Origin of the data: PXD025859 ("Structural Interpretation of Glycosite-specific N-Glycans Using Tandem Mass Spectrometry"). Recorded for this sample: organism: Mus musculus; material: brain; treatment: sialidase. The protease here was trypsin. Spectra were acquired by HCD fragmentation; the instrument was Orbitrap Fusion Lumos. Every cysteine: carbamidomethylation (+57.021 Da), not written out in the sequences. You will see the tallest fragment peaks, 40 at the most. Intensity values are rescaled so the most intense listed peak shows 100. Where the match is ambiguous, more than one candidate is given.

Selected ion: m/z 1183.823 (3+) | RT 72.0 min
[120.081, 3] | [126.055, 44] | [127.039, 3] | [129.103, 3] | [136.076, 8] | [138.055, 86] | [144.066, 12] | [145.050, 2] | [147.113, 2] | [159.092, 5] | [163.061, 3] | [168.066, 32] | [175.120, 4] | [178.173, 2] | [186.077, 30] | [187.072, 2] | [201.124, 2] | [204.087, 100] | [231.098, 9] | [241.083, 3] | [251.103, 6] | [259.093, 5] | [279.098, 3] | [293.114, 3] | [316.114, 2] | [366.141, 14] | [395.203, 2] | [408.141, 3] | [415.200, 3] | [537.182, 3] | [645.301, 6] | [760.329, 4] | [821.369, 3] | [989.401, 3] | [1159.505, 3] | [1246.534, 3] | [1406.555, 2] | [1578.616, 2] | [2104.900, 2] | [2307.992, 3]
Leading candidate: LDWLGNCSGLNDDSYGYR plus an N-glycan near 1445 Da; its composition is open, 90%
Peak identities: 204.09 -> ox HexNAc, 138.06 -> ox HexNAc fragment, 168.07 -> ox HexNAc-2H2O, 186.08 -> ox HexNAc-H2O, 366.14 -> ox HexHexNAc, 144.07 -> ox HexNAc fragment, 136.08 -> Y immonium, 645.30 -> y5, 251.10 -> int. SY, 159.09 -> W immonium, 760.33 -> y6, 175.12 -> y1, 1159.51 -> y10, 1246.53 -> y11, 2307.99 -> Y1, 989.40 -> y8, 415.20 -> b3, 395.20 -> y3, 2104.90 -> Y0, 1406.56 -> y12, 201.12 -> a2